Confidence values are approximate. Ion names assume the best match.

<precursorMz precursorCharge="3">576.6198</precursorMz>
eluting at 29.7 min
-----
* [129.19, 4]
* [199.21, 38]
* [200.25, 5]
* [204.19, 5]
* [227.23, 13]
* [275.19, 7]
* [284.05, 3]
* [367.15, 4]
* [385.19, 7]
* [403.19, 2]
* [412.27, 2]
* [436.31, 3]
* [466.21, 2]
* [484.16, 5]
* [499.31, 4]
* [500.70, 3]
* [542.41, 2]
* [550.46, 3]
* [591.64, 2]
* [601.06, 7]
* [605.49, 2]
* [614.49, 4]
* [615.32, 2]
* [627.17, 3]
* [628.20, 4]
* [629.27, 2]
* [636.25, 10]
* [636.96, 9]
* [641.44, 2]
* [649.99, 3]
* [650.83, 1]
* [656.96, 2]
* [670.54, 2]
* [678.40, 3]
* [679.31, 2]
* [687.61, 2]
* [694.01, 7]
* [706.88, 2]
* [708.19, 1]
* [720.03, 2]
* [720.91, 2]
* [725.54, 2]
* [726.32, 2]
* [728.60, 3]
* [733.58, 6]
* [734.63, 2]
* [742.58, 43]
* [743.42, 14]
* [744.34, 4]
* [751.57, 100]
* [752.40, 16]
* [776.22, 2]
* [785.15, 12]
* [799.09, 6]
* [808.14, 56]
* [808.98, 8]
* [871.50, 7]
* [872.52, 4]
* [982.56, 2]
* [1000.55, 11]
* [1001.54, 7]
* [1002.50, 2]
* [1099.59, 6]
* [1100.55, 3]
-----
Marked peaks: 204.19 -> y2; 275.19 -> y3; 412.27 -> y4; 499.31 -> y5; 743.42 -> y7; 871.50 -> y8; 436.31 -> y8 2+; 1000.55 -> y9; 500.70 -> y9 2+; 1099.59 -> y10; 550.46 -> y10 2+; 601.06 -> y11 2+; 636.25 -> y12 2+; 694.01 -> y13 2+; 751.57 -> y14 2+; 808.14 -> y15 2+; 227.23 -> b2; 129.19 -> y1-H2O; 726.32 -> y7-NH3; 742.58 -> y14-H2O 2+; 199.21 -> a2; 744.34 -> y7 iso1; 872.52 -> y8 iso1; 1001.54 -> y9 iso1
Hits:
  LLS[Formyl]DATVEKDESHAGK [85%]
Mods: formylation on S3
Calculated monoisotopic mass: 1726.8374 Da
Precursor mass error: +0.1 ppm
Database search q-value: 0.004
From protein: Protein FAM50A (FAM50A, Q14320)
Location: 290-305

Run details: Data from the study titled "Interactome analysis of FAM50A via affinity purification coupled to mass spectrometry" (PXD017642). Derived from Homo sapiens. The study asks which proteins interact with FAM50A, a protein with missense variants in an X-linked intellectual disability syndrome, to test a role in the spliceosome. Strep/FLAG-tagged FAM50A was affinity purified from HEK-293T cells and compared with control purifications from untagged parental cells, in two independent replicate experiments. Proteins were cut into peptides with trypsin. Instrument used: Orbitrap Fusion. Fragmentation used: HCD. Fragment masses are of low resolution, good to about 0.5 m/z.